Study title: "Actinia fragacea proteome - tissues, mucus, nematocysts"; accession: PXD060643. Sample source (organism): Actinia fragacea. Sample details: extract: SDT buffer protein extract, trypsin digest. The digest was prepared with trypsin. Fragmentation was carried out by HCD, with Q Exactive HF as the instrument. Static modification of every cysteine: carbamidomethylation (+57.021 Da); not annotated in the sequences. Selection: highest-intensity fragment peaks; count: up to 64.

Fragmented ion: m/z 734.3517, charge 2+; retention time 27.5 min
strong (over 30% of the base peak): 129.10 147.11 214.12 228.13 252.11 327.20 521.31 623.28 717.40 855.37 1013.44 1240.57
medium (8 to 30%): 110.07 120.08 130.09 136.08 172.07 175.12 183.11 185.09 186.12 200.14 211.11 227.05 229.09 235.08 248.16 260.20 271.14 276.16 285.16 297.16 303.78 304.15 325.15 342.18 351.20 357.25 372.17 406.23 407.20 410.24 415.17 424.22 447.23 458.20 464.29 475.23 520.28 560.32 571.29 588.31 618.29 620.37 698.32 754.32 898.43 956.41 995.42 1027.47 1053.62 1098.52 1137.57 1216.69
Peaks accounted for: 129.10 [y1-18], 130.09 [y1-17], 147.11 [y1], 200.14 [a2], 211.11 [b2-17], 228.13 [b2], 229.09 [internal NGG], 248.16 [y2], 285.16 [b3], 325.15 [b4-17], 342.18 [b4], 406.23 [y4], 623.28 [y6], 754.32 [y7], 855.37 [y8], 956.41 [y9], 995.42 [y10-18], 1013.44 [y10], 1240.57 [y13]
Proposed peptide: LNGGLGTTMGCTGTK (confidence 99%)
Formula: C58H102N18O22S2 | Calculated monoisotopic mass: 1466.6857 Da | Matched intensity: 36% | Bond coverage: 11 of 14 | Protein: UTP--glucose-1-phosphate uridylyltransferase (LOC116294383, A0A6P8HYV3) | Protein positions: 108-122 | Order not fixed by the main ion series: L1-N2, G10-C11, T12-G13
Probable second peptide in the scan: AYHAESIAMEGYK/2 at m/z 735.34, with 372.17 [b3], 698.32 [y6], 898.43 [y8], 1027.47 [y9], 1098.52 [y10]